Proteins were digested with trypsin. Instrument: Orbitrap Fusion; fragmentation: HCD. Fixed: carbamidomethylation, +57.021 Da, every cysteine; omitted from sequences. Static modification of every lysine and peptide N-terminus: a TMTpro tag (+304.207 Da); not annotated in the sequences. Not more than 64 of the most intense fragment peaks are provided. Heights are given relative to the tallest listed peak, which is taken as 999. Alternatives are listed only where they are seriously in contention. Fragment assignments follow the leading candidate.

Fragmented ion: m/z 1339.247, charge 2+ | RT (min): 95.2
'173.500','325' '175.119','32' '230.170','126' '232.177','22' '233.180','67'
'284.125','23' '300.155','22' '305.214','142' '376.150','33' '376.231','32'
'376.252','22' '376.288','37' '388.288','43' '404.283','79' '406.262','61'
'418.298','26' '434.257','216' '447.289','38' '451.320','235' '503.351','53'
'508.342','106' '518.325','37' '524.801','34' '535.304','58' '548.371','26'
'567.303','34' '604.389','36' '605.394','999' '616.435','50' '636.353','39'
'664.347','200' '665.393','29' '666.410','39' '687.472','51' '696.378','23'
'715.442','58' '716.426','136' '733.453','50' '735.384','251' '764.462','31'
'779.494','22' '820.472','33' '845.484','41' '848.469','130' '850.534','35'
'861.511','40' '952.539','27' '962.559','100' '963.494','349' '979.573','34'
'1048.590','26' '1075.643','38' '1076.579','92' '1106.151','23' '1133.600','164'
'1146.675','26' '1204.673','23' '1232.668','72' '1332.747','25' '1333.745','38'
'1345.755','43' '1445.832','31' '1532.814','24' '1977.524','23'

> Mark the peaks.
605.394 -> y3; 963.494 -> b6; 735.384 -> b4; 451.320 -> y1; 434.257 -> b1; 664.347 -> b3; 1133.600 -> b8; 305.214 -> whole tag; 716.426 -> y4-NH3; 848.469 -> b5; 508.342 -> y2; 962.559 -> y6; 1076.579 -> b7; 1232.668 -> b9; 406.262 -> a1; 535.304 -> b2; 715.442 -> y4-H2O; 733.453 -> y4; 1345.755 -> b10; 861.511 -> y5; 636.353 -> a3; 1075.643 -> y7; 1333.745 -> y10 M+1; 820.472 -> a5; 1445.832 -> y11; 1048.590 -> a7; 1146.675 -> y8; 1332.747 -> y10; 1204.673 -> a9; 300.155 -> int ALD

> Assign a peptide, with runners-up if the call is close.
ETEALDLGVLGEALTQQPGK, 0.99

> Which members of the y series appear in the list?
y1, y2, y3, y4, y5, y6, y7, y8, y10 and y11.

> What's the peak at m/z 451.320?
m/z 451.320 is due to y1, that is, the last residue (K), charge 1+.

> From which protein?
Epsin-3 (Epn3, Q4V882), residues 440 to 459.

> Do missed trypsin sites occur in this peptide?
Missed sites: 0.